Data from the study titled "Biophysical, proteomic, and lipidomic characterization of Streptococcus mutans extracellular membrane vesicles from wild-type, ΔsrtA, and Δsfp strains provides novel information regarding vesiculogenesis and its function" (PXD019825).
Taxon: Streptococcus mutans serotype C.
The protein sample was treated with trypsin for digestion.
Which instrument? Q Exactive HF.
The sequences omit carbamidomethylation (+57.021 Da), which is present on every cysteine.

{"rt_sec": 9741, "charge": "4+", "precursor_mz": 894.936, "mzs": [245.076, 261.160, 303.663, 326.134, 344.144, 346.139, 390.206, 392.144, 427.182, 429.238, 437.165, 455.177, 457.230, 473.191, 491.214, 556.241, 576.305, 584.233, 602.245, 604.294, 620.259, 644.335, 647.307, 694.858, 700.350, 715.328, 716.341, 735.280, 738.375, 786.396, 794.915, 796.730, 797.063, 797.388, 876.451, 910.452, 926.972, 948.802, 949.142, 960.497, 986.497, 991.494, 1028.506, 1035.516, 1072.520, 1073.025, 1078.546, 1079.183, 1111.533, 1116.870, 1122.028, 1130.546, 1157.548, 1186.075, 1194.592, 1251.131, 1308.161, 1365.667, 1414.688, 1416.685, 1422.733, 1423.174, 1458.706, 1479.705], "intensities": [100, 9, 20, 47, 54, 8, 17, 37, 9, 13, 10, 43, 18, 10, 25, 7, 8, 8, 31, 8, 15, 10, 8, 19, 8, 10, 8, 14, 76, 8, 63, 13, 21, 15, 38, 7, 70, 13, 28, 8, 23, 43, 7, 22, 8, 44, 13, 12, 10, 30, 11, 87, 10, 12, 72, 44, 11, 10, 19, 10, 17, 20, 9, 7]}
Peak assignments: 245.076 -> internal DE; 261.160 -> internal FL; 326.134 -> b3-H2O; 344.144 -> b3; 390.206 -> y3; 392.144 -> internal DEF; 455.177 -> b4-H2O; 457.230 -> internal LDDI; 473.191 -> b4; 491.214 -> internal VDEF; 602.245 -> b5-H2O; 620.259 -> b5; 644.335 -> y10++; 647.307 -> y5; 694.858 -> y11++; 715.328 -> b6-H2O; 738.375 -> y12++; 786.396 -> y6-NH3; 794.915 -> y13++; 796.730 -> y19+++; 797.063 -> y19+++ M+1; 876.451 -> y14++; 910.452 -> y22+++; 926.972 -> y15++; 948.802 -> y23+++; 949.142 -> y23+++ M+1; 986.497 -> y24+++; 991.494 -> y16++; 1028.506 -> y8-NH3; 1035.516 -> y25+++; 1073.025 -> y17++; 1078.546 -> y26+++; 1116.870 -> y27+++; 1122.028 -> y18-NH3++; 1130.546 -> y18++; 1157.548 -> y9-NH3; 1186.075 -> y19-NH3++; 1194.592 -> y19++; 1251.131 -> y20++; 1414.688 -> b12-H2O; 1458.706 -> y12-NH3
Assignment: EVDEFLDDIIKDYETYISTIEELRQENTR (99%)
Mods: none
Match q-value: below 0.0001
Source protein: Cell cycle protein GpsB (gpsB, Q8DVL1)
Protein positions: 27-55
Protein's organism: Streptococcus mutans
Neutral mass: 3575.715 Da
Order taken from the database: E1-V2, D8-I9, I20-R24, Q25-E26, N27-R29